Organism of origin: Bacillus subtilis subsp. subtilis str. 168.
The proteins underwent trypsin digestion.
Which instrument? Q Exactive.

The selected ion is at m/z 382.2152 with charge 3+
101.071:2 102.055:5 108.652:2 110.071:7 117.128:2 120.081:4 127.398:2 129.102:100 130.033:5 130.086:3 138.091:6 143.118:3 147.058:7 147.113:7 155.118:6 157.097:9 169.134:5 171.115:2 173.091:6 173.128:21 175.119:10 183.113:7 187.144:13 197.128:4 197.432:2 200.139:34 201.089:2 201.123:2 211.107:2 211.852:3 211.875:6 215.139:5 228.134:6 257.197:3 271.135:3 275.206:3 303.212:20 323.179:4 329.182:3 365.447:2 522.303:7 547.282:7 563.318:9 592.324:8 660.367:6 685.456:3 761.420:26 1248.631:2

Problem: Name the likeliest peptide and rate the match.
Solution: GVNITIEDKR (confident)

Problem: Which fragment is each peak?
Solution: {"102.06": "immonium E", "129.10": "a2", "157.10": "b2", "175.12": "y1", "187.14": "int. IT-CO", "197.13": "int. IT-H2O", "200.14": "int. NI-CO", "215.14": "int. IT", "228.13": "int. NI", "271.14": "b3", "303.21": "y2", "329.18": "int. NIT", "547.28": "y4", "660.37": "y5", "761.42": "y6"}

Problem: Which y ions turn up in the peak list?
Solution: y1, y2, y4, y5 and y6.

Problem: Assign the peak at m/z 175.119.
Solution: m/z 175.119 represents y1, namely the last residue (R), charge 1+.

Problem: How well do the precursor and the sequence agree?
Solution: The theoretical value, m/z 382.2155, yields a relative error of -0.9 ppm.

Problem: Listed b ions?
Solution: b2 and b3.